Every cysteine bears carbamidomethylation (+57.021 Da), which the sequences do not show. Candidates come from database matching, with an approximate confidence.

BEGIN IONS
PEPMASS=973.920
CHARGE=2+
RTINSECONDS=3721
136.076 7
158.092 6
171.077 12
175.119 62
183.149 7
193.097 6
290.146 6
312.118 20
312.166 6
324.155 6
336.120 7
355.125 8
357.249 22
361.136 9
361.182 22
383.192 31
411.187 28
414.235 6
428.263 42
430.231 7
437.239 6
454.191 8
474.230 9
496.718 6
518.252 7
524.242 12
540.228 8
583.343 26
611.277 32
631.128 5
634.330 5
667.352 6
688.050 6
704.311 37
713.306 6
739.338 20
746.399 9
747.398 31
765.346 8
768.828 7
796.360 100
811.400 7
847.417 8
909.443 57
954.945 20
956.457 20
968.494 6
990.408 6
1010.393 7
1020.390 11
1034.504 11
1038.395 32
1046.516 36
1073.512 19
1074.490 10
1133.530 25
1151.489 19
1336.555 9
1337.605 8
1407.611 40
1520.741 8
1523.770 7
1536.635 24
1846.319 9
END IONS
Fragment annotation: 796.360 y7+, 175.119 y1+, 909.443 y8+, 1407.611 y13+, 704.311 y13++, 1046.516 y9+, 1038.395 b10+, 611.277 y5+, 383.192 a4+, 411.187 b4+, 1133.530 y10+, 1536.635 y14+, 361.182 y3+, 312.118 b3+, 739.338 y6+, 1151.489 b11+, 524.242 y4+, 1020.390 b10-H2O+, 1336.555 b13+, 540.228 b5+, 1010.393 a10+, 768.828 y14++, 136.076 immonium Y, 290.146 y2+, 158.092 y1-NH3+
Best match: (pyro)-QEAVEGGCSHLGQSYADR, probability 99%
Modifications: cyclisation to pyroglutamate on the N-terminus
Monoisotopic mass: 1945.8225 Da
Share of listed intensity explained: 61%
Bond coverage: 13 of 17
Protein: Collagen alpha-1(III) chain (COL3A1, P02461)
Position in protein: 25-42
Order not fixed by the main ion series: Q1-A3, G6-C8

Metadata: Sample origin: Homo sapiens. Conditions of this sample: material: colon mucosa biopsy (sigmoid); clinical group: ulcerative colitis (non-inflamed tissue); method: nanoLC C18, Q Exactive Plus, positive DDA, label-free. How were the ions fragmented? By HCD.